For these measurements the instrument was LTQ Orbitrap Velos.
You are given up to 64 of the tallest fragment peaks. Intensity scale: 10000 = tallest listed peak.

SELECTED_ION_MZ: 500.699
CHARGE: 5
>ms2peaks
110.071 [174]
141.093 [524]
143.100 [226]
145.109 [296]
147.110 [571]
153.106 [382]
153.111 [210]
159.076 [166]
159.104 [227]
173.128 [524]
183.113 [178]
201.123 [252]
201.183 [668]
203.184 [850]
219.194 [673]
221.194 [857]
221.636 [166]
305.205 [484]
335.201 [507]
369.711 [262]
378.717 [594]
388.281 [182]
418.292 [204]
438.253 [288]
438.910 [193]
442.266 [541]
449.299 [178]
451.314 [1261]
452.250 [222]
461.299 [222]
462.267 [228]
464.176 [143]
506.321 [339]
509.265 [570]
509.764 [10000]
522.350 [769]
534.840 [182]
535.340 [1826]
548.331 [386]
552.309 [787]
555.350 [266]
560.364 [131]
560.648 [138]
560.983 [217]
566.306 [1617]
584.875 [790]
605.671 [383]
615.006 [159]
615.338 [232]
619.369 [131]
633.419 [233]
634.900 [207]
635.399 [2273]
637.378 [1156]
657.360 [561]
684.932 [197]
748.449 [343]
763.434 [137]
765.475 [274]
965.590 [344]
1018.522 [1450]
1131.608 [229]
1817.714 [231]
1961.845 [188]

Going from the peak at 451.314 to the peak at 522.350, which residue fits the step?
The residue matching the gap of 71.036 is alanine (A), residue mass 71.037.

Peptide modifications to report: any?
Yes, list an iTRAQ 8-plex tag on the N-terminus, an iTRAQ 8-plex tag on K11 and an iTRAQ 8-plex tag on K14.

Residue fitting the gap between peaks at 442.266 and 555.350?
They sit 113.084 apart, and that matches leucine or isoleucine (L/I) (residue mass 113.084).

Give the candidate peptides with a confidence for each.
1) [iTRAQ8plex]-HLNSFDIVTVK[iTRAQ8plex]DAK[iTRAQ8plex]	near certain

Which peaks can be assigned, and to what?
110.071  imm(H)
173.128  int(VT-CO)
183.113  int(VT-H2O)
201.123  int(VT)
221.636  b1^2
335.201  b3^2
369.711  b4-H2O^2
378.717  b4^2
442.266  b1
451.314  y1
452.250  b5^2
464.176  int(NSFD)
509.764  b6^2
522.350  y2
535.340  y4^2
548.331  int(K[iTRAQ8plex]D)
555.350  b2
566.306  b7^2
584.875  y5^2
619.369  y3-H2O
633.419  int(TVK[iTRAQ8plex])
635.399  y6^2
637.378  y3
657.360  b9-H2O^2
684.932  y7^2
748.449  int(TVK[iTRAQ8plex]D)
1018.522  b6
1131.608  b7

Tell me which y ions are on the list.
y1, y2, y3, y4, y5, y6 and y7.

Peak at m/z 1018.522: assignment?
m/z 1018.522 is assigned as b6, that is, the first 6 residues (HLNSFD), charge 1+.

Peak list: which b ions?
b1, b2, b3, b4, b5, b6 and b7.